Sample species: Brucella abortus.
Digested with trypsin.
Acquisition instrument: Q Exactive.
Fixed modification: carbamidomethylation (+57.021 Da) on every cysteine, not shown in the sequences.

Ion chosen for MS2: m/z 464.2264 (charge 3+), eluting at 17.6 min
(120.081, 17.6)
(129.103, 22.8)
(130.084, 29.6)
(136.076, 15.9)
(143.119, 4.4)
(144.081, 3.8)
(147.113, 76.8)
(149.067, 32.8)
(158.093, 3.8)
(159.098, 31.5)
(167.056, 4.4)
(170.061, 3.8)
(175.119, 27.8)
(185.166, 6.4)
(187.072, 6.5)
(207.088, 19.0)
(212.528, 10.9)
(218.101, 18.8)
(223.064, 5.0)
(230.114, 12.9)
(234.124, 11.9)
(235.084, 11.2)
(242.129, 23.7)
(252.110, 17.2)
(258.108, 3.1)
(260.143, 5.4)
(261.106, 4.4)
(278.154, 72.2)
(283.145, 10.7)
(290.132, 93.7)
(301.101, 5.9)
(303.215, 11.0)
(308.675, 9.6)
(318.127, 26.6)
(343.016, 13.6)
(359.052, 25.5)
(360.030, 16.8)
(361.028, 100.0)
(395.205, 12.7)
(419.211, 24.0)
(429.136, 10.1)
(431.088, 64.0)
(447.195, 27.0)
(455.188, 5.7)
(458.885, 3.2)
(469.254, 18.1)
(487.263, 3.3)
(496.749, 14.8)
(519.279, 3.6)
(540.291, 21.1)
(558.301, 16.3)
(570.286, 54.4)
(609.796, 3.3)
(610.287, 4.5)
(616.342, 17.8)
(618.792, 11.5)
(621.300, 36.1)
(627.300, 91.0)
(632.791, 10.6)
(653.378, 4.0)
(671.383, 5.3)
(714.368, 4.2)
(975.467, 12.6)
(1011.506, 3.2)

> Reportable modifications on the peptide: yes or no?
None to report.

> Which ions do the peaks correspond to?
627.30 y_11²⁺ | 570.29 y_10²⁺ | 621.30 y_5 | 175.12 y_1 | 120.08 immonium F | 252.11 b_2 | 136.08 immonium Y | 496.75 y_9²⁺ | 395.21 y_3 | 975.47 y_9-NH3 | 618.79 y_11-NH3²⁺ | 235.08 b_2-NH3 | 158.09 y_1-NH3

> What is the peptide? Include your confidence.
HNFGSARPEGYR
Estimated confidence: confident
Likely interfering peptide: DAAIAQSPR [z=2] - 187.07 b_2 | 258.11 b_3 | 487.26 y_4 | 558.30 y_5 | 671.38 y_6